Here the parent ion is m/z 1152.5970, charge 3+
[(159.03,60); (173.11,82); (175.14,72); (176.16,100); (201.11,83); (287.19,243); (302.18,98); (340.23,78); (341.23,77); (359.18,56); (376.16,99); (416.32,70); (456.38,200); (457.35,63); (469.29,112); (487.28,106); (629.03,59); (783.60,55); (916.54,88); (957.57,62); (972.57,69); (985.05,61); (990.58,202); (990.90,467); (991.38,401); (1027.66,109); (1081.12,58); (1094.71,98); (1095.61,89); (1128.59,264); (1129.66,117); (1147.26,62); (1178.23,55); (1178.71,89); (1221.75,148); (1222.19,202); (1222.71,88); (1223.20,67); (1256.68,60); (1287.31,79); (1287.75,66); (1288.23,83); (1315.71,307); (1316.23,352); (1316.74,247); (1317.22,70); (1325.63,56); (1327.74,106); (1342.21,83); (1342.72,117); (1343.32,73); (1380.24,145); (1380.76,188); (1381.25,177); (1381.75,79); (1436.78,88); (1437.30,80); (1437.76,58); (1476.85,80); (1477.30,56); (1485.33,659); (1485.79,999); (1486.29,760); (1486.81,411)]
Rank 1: SITGQPLEGMSTNLISVTEAVAKPDSSNPDLKR
Chance of being right: 99%
Formula: C146H247N41O53S | Calculated mass: 3454.7614 Da | Share of listed intensity explained: 35% | Backbone bonds with an ion: 17 of 32 | Protein: Uncharacterized protein (Nmar_0999, A9A3G3) | Species: Nitrosopumilus maritimus | Residues whose order the peaks leave open: S1-I2, T12-I15, S16-V21, P24-D25, S26-D30, L31-K32
What each peak is: {"a2": 173.11, "y1": 175.14, "b2": 201.11, "b3": 302.18, "b4": 359.18, "y3": 416.32, "b5-H2O": 469.29, "b5": 487.28, "y11²⁺": 629.03, "y8": 916.54, "y18²⁺": 957.57, "y28³⁺": 990.90, "b32³⁺": 1094.71, "y10": 1128.59, "y10+i": 1129.66, "y22²⁺": 1178.23, "y23²⁺": 1221.75, "y11": 1256.68, "y24²⁺": 1287.31, "y25²⁺": 1315.71, "y12": 1327.74, "y26²⁺": 1380.24, "y27²⁺": 1436.78, "y28²⁺": 1485.33}

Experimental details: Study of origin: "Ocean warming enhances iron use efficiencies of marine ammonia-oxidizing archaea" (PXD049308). The sample was obtained from Nitrosopumilus maritimus SCM1. Enzyme used for proteolysis: trypsin. Spectrometer: Orbitrap Fusion. Fragment masses are of low resolution, good to about 0.5 m/z.